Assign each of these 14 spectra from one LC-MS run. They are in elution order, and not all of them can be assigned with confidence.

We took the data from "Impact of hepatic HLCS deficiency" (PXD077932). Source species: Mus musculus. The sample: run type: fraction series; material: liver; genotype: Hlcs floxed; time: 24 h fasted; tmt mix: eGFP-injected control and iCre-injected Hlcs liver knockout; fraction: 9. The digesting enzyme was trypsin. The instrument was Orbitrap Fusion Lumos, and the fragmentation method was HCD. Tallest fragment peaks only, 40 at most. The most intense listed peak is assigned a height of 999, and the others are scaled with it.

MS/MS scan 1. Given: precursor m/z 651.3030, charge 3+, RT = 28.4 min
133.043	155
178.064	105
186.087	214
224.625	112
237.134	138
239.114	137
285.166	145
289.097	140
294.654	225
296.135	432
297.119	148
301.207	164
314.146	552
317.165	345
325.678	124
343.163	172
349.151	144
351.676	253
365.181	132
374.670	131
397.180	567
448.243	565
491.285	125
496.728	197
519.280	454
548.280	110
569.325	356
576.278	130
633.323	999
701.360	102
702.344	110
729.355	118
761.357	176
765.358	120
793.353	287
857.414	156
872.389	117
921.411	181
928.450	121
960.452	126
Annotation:
mz,ion
133.043,imm C(cam)
186.087,internal AN
237.134,internal VH
239.114,internal HT
289.097,internal C(cam)Q
296.135,y3-H2O
301.207,b1
314.146,y3
349.151,internal GQY
448.243,b2
491.285,a3
519.280,b3
569.325,b4-CH4SO
576.278,y5
633.323,b4
729.355,b5-CH4SO
761.357,y7
765.358,a5
793.353,b5
857.414,b6-CH4SO
872.389,y8-NH3
921.411,b6
928.450,b7-CH4SO
960.452,y9
Matches: {"(tmt)-AM(ox)ANC(cam)QAAQGQYVHTG": 0.99}
Stretches of unproven order: A8-Q9, G10-Q11, Y12-V13, H14-G16

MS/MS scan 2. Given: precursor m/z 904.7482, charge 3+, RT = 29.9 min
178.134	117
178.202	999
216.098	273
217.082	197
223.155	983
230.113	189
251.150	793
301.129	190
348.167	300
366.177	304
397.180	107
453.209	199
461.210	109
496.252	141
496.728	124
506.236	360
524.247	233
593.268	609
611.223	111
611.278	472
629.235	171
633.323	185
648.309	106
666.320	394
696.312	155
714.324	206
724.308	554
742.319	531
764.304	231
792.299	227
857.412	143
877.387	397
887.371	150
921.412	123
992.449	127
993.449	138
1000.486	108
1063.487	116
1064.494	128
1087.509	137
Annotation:
mz,ion
216.098,y2-H2O
217.082,y2-NH3
633.323,b4
857.412,b6-CH4SO
921.412,b6
992.449,b7
993.449,b7+i
1063.487,b8
1064.494,b8+i
Matches: {"(tmt)-AM(ox)ANC(cam)QAAQGQYVHTGSSGAAATQS": 0.60}

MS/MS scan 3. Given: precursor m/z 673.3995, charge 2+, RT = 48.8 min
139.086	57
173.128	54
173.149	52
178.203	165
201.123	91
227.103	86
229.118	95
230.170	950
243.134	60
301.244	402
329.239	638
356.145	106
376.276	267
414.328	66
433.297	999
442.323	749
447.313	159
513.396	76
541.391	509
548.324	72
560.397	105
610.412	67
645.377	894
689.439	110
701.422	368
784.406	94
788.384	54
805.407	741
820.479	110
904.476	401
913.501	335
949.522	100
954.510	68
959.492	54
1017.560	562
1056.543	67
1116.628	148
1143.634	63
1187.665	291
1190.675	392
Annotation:
mz,ion
230.170,cleaved tag
301.244,a1
329.239,b1
376.276,y1
414.328,a2
433.297,y2
442.323,b2
513.396,a3
541.391,b3
548.324,y3
645.377,y4
701.422,b4
788.384,y5-NH3
805.407,y5
904.476,y6
913.501,b6
1017.560,y7
Matches: {"(tmt)-VLVC(cam)PDGK(tmt)": 0.99}
Stretches of unproven order: none

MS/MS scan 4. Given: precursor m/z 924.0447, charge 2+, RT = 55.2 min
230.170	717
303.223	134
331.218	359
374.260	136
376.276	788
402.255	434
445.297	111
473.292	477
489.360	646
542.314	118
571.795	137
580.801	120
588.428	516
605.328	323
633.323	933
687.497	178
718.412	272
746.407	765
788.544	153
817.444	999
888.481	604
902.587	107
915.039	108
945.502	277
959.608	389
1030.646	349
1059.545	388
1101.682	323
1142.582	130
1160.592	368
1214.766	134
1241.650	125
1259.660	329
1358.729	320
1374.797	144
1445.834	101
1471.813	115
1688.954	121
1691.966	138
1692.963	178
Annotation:
mz,ion
230.170,cleaved tag
303.223,a1
331.218,b1
374.260,a2
376.276,y1
402.255,b2
445.297,a3
473.292,b3
489.360,y2
588.428,y3
605.328,a4
633.323,b4
687.497,y4
718.412,a5
746.407,b5
788.544,y5
817.444,b6
888.481,b7
902.587,y6
915.039,p-H2O^2
945.502,b8
959.608,y7
1030.646,y8
1059.545,b9
1101.682,y9
1142.582,b10-H2O
1160.592,b10
1214.766,y10
1241.650,b11-H2O
1259.660,b11
1358.729,b12
1374.797,y11
1445.834,y12
1471.813,b13
Matches: {"(tmt)-TAAC(cam)LAAGNTVVIK(tmt)": 0.99}
Stretches of unproven order: none

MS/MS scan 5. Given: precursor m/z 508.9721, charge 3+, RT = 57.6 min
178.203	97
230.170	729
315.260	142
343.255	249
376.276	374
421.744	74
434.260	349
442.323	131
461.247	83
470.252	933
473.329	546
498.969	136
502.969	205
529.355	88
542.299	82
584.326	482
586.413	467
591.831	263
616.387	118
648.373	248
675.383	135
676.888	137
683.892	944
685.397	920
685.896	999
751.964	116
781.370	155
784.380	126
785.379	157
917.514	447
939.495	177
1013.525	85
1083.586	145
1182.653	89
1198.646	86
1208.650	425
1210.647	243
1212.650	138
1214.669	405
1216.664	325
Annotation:
mz,ion
230.170,cleaved tag
315.260,a1
343.255,b1
376.276,y1
442.323,b2
473.329,y2
502.969,p-H2O^3
529.355,b3
542.299,y8^2
586.413,y3
591.831,y9^2
616.387,b4
939.495,b7
1083.586,y8
1182.653,y9
Matches: {"(tmt)-LVSSVSDLPK(tmt) with a sodium ion in place of a proton (+21.982 Da) (unlocalised)": 0.90}

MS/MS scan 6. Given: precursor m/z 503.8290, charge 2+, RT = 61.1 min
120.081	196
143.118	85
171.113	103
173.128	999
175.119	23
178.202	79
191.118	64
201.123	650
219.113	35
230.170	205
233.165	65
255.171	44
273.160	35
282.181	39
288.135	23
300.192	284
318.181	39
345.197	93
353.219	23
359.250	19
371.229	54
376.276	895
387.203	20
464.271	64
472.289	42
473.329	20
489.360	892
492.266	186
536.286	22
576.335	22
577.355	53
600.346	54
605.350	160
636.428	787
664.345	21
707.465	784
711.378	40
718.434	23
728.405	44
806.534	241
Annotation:
mz,ion
120.081,imm F
143.118,internal VA-CO
171.113,internal VA
173.128,a2
191.118,internal AF-CO
201.123,b2
219.113,internal AF
230.170,cleaved tag
282.181,b3-H2O
300.192,b3
318.181,internal VAF
353.219,b4-H2O
359.250,y1-NH3
371.229,b4
376.276,y1
489.360,y2
636.428,y3
707.465,y4
806.534,y5
Matches: {"SIVAFLK(tmt)": 0.98}
Stretches of unproven order: S1-I2

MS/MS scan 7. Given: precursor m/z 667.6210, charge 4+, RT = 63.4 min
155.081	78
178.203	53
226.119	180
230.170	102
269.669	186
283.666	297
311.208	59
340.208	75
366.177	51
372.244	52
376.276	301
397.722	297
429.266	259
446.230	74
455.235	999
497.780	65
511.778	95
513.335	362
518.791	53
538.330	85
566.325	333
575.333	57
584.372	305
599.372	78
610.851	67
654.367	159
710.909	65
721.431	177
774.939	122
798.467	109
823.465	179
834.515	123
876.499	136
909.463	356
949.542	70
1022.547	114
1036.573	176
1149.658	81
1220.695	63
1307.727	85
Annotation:
mz,ion
155.081,internal PG
226.119,internal PGA
230.170,cleaved tag
283.666,b4^2
340.208,b5^2
366.177,internal HLD
372.244,b2
376.276,y1
397.722,b6^2
429.266,b3
446.230,b7-H2O^2
455.235,b7^2
511.778,b8^2
513.335,y2
518.791,y7^2
538.330,a4
566.325,b4
575.333,y8^2
584.372,y3
610.851,y9^2
654.367,y10^2
710.909,y11^2
721.431,y4
774.939,y13^2
823.465,y14^2
834.515,y5
909.463,b7
949.542,y6
1022.547,b8
1036.573,y7
1149.658,y8
1220.695,y9
1307.727,y10
Matches: {"(tmt)-AAGHLDDLPGALSALSDLHAHK(tmt)": 0.99}
Stretches of unproven order: A1-A2, G10-A11

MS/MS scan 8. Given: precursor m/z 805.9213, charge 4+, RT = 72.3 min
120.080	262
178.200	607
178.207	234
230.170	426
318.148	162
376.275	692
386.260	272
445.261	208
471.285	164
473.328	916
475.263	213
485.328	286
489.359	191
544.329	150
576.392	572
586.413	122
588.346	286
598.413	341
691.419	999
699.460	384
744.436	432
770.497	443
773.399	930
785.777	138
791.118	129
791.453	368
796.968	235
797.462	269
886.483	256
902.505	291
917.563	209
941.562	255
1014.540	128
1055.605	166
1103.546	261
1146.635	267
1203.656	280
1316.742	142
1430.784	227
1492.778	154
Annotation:
mz,ion
120.080,imm F
230.170,cleaved tag
445.261,b2
475.263,y4
544.329,b3
588.346,y5
744.436,y7
773.399,b5
797.462,y8-H2O
886.483,b6
902.505,y9
1014.540,b7
1492.778,y14
Matches: {"(tmt)-SQVNDLQATFSGIHSFQDLSAGVLAQTR as its M+1 isotope": 0.90}
Stretches of unproven order: S1-Q2, N4-D5, A8-H14, S15-L19, S20-A21, G22-V23, A25-R28

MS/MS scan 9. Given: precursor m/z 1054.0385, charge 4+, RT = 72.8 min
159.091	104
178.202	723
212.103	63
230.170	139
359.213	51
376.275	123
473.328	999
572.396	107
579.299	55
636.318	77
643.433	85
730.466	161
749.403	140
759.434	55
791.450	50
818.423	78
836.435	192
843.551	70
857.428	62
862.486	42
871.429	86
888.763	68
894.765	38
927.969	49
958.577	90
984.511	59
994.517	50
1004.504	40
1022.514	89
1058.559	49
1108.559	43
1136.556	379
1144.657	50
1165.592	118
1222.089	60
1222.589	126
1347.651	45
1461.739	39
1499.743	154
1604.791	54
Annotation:
mz,ion
159.091,imm W
212.103,internal NP
230.170,cleaved tag
359.213,b1
376.275,y1
473.328,y2
572.396,y3
579.299,b3
636.318,b4
643.433,y4
730.466,y5
749.403,b5
818.423,b6-H2O
836.435,b6
843.551,y6
871.429,b14^2
927.969,b15^2
958.577,y7
984.511,b16^2
994.517,a7
1004.504,b7-H2O
1022.514,b7
1108.559,a8
1136.556,b8
1144.657,y8
1222.089,b21^2
1222.589,b21^2+i
1347.651,b10
1604.791,b13
Matches: {"(tmt)-EGYGLSWNPNLSGHLLSASDDHTIC(cam)LWDISAVPK(tmt) as its M+2 isotope": 0.99}
Stretches of unproven order: G2-Y3, P9-N10, L11-G13, S17-D21, H22-L26

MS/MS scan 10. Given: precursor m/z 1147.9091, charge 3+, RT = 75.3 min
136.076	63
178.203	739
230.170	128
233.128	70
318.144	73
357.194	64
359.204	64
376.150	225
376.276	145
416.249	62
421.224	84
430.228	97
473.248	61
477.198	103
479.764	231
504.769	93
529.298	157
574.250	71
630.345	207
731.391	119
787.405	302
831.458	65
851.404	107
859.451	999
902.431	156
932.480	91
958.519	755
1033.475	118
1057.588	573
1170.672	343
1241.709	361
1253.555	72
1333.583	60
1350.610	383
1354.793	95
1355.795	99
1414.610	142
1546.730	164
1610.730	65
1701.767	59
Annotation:
mz,ion
136.076,imm Y
230.170,cleaved tag
318.144,internal PGY
359.204,y3-CH4SO
376.150,internal PYD
416.249,b1
473.248,y4-CH4SO
477.198,internal PYDT
574.250,internal PYDTP
630.345,b3
731.391,b4
787.405,y7-CH4SO
831.458,a5
851.404,y7
859.451,b5
902.431,y8-CH4SO
958.519,b6
1033.475,y9-CH4SO
1057.588,b7
1170.672,b8
1241.709,b9
1253.555,y11-CH4SO
1350.610,y12-CH4SO
1354.793,b10
1355.795,b10+i
1414.610,y12
1546.730,y14-CH4SO
1610.730,y14
Matches: {"(tmt)-WVDTQVVLALPYDTPVPGYMN(deam)NTVNTM(ox)R as its M+1 isotope": 0.85}
Stretches of unproven order: V2-D3, P11-T14, P15-V16, P17-N21, N22-R28

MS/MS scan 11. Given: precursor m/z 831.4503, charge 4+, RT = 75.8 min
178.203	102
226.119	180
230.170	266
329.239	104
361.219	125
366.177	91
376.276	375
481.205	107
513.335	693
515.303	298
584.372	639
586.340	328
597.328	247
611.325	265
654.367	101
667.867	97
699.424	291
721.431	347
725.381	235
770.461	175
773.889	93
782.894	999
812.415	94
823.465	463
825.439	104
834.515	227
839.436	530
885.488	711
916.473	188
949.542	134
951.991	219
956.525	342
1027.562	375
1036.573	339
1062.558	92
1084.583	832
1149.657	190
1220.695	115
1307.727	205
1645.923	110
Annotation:
mz,ion
226.119,internal PGA
230.170,cleaved tag
329.239,b1
361.219,y4^2
366.177,internal HLD
376.276,y1
481.205,internal HLDD
513.335,y2
515.303,b3
584.372,y3
586.340,b4
611.325,b11^2
654.367,y10^2
667.867,b12^2
699.424,b5
721.431,y4
725.381,b13^2
770.461,b6
773.889,b14-H2O^2
782.894,b14^2
823.465,y14^2
834.515,y5
839.436,b15^2
885.488,b7
916.473,b17^2
949.542,y6
951.991,b18^2
956.525,b8
1027.562,b9
1036.573,y7
1084.583,b10
1149.657,y8
1220.695,y9
1307.727,y10
1645.923,y14
Matches: {"(tmt)-VADALAS(fo)AAGHLDDLPGALSALSDLHAHK(tmt)": 0.90}
Stretches of unproven order: A2-D3, P16-G17

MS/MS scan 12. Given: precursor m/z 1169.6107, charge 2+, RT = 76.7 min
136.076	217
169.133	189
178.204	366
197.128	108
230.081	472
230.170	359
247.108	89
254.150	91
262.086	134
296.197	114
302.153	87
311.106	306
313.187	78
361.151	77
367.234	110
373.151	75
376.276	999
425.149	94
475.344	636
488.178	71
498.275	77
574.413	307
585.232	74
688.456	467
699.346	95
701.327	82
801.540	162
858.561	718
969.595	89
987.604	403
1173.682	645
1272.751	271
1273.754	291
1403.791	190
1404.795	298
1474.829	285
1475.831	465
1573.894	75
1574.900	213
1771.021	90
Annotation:
mz,ion
136.076,imm Y
169.133,internal PV-CO
197.128,internal PV
230.170,cleaved tag
247.108,b2-CH4SO
254.150,internal GPV
262.086,internal M(ox)N
296.197,internal PVV
302.153,internal VAM
311.106,b2
313.187,internal NVV
361.151,b3-CH4SO
367.234,internal PVVA
373.151,internal WEG
376.276,y1
425.149,b3
475.344,y2
498.275,internal PVVAM
574.413,y3
688.456,y4
701.327,b7-CH4SO
801.540,y5
858.561,y6
969.595,y7-H2O
987.604,y7
1173.682,y8
1272.751,y9
1273.754,y9+i
1403.791,y10
1404.795,y10+i
1474.829,y11
1475.831,y11+i
1573.894,y12
Matches: {"YM(ox)NSGPVVAMVWEGLNVVK(tmt)": 0.99}
Stretches of unproven order: Y1-M2, S4-V7

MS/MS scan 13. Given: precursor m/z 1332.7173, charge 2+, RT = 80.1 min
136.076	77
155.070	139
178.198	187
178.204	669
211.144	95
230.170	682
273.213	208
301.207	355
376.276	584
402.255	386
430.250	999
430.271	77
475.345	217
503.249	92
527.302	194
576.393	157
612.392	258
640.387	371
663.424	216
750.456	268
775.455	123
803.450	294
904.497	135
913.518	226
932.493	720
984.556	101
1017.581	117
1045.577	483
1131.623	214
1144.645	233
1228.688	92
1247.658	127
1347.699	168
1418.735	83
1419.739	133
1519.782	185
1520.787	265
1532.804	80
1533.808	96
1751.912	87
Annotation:
mz,ion
136.076,imm Y
211.144,internal PL
230.170,cleaved tag
273.213,a1
301.207,b1
376.276,y1
402.255,a2
430.250,b2
475.345,y2
503.249,internal EPLY
527.302,b3
576.393,y3
612.392,a4
640.387,b4
663.424,y4
750.456,y5
775.455,a5
803.450,b5
904.497,a6
913.518,y6
932.493,b6
984.556,y7
1017.581,a7
1045.577,b7
1131.623,y8
1144.645,b8
1347.699,y10
1418.735,y11
1419.739,y11+i
1519.782,y12
1520.787,y12+i
1532.804,b12
1533.808,b12+i
Matches: {"(tmt)-AEPLYELVTATDFAYSSTVK(tmt) as its M+1 isotope": 0.99}
Stretches of unproven order: T11-D12

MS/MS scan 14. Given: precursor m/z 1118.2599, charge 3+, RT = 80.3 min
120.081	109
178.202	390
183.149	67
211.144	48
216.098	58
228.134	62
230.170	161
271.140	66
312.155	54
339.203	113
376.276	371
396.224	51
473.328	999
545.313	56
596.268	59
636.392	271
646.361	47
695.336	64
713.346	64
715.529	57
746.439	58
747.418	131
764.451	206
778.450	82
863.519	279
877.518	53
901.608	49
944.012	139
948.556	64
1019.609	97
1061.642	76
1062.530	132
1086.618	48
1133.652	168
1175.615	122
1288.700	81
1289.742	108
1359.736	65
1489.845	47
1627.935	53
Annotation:
mz,ion
120.081,imm F
183.149,internal PI-CO
211.144,internal PI
216.098,internal NT
228.134,internal LN
230.170,cleaved tag
271.140,internal GVN
312.155,b3-H2O
339.203,internal PIQ
376.276,y1
396.224,internal PIQG
473.328,y2
636.392,y3
713.346,b7-H2O
746.439,y4-H2O
747.418,y4-NH3
764.451,y4
863.519,y5
1019.609,y7
1133.652,y8
1289.742,y10
1627.935,y13
Matches: {"DTLNTSVATSIAGFFAEPIQGVNGVVQYPK(tmt)": 0.90}
Stretches of unproven order: D1-E17, P18-Q20, G21-V22, G24-V25